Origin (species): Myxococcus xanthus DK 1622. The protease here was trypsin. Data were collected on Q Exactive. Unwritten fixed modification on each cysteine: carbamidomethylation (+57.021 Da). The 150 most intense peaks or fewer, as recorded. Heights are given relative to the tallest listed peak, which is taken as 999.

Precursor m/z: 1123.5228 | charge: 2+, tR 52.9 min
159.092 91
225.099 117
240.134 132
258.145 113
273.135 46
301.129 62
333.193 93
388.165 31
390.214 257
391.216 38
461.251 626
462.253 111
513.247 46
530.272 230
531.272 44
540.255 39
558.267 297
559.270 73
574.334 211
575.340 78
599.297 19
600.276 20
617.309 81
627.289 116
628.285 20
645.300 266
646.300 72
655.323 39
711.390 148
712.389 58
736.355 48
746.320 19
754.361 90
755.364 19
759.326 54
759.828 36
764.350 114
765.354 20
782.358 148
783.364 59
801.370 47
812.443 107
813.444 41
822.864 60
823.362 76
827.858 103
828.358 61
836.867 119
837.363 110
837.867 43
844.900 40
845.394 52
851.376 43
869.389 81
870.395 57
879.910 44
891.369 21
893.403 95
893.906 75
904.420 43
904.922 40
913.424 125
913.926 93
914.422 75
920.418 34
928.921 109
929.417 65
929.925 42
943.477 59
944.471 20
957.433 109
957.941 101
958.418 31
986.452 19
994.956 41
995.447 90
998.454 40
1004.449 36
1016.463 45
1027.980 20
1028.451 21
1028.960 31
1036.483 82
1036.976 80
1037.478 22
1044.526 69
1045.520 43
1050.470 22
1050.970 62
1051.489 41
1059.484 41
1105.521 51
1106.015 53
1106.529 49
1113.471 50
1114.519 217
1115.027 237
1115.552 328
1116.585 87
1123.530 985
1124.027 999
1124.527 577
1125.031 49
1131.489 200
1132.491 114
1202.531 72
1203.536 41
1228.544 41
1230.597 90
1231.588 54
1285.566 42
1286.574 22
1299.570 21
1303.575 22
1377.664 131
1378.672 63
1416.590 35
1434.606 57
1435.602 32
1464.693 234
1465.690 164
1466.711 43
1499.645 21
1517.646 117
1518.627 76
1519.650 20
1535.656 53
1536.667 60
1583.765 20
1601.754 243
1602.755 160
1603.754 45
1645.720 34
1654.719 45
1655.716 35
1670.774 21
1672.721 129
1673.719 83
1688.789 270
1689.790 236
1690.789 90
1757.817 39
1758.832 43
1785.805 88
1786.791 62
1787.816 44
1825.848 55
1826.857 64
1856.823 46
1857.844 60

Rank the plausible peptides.
GSIYHSHSFDATMTHIAGWK (99%)

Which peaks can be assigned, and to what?
- 1124.027: p^2+i
- 1123.530: p^2
- 461.251: y4
- 1124.527: p^2+2i
- 558.267: b5
- 1688.789: y15
- 645.300: b6
- 390.214: y3
- 1601.754: y14
- 1115.027: p-H2O^2+i
- 1689.790: y15+i
- 1464.693: y13
- 530.272: a5
- 1114.519: p-H2O^2
- 574.334: y5
- 1131.489: b10
- 1465.690: y13+i
- 1602.755: y14+i
- 711.390: y6
- 782.358: b7
- 240.134: b3-H2O
- 1377.664: y12
- 1672.721: b15
- 913.424: y16^2
- 836.867: b15^2
- 1517.646: b14-H2O
- 225.099: int HS
- 627.289: b6-H2O
- 1132.491: b10+i
- 764.350: b7-H2O
- 258.145: b3
- 462.253: y4+i
- 837.363: b15^2+i
- 957.433: b18^2
- 928.921: b17^2
- 812.443: y7
- 827.858: b15-H2O^2
- 957.941: b18^2+i
- 893.403: b16^2
- 333.193: y2
- 913.926: y16^2+i
- 159.092: imm W
- 1230.597: y11
- 1690.789: y15+2i
- 754.361: a7
- 1785.805: b16
- 1673.719: b15+i
- 869.389: b8
- 575.340: y5+i
- 893.906: b16^2+i
- 914.422: y16^2+2i
- 559.270: b5+i
- 1202.531: b11
- 646.300: b6+i
- 1044.526: y9
- 929.417: b17^2+i
- 1826.857: y16+i
- 1378.672: y12+i
- 301.129: int YH
- 828.358: b15-H2O^2+i
- 1536.667: b14+i
- 943.477: y8
- 783.364: b7+i
- 712.389: y6+i
- 870.395: b8+i
- 1434.606: b13
- 1825.848: y16
- 759.326: b14-H2O^2
- 1535.656: b14
- 845.394: y15^2+i
- 1113.471: b10-H2O
- 1125.031: p^2+3i
- 801.370: y14^2
- 1856.823: b17
- 273.135: int YH-CO
- 1016.463: b9
- 1654.719: b15-H2O
- 1603.754: y14+2i
- 531.272: a5+i
- 1758.832: a16+i
- 837.867: b15^2+2i
- 851.376: b8-H2O
- 904.420: y16-H2O^2
- 929.925: b17^2+2i
- 1285.566: b12-H2O
- 994.956: y17^2
- 1051.489: y18^2
- 1203.536: b11+i
- 813.444: y7+i
- 904.922: y16-H2O^2+i
- 998.454: b9-H2O
- 844.900: y15^2
- 1757.817: a16
- 540.255: b5-H2O
- 391.216: y3+i
- 759.828: b14-H2O^2+i
- 1655.716: b15-H2O+i
- 1416.590: b13-H2O
- 1435.602: b13+i
- 388.165: int YHS
- 1050.470: b19^2
- 1286.574: b12-H2O+i
- 1303.575: b12
- 1670.774: y15-H2O
- 765.354: b7-H2O+i
- 986.452: y17-NH3^2
- 755.364: a7+i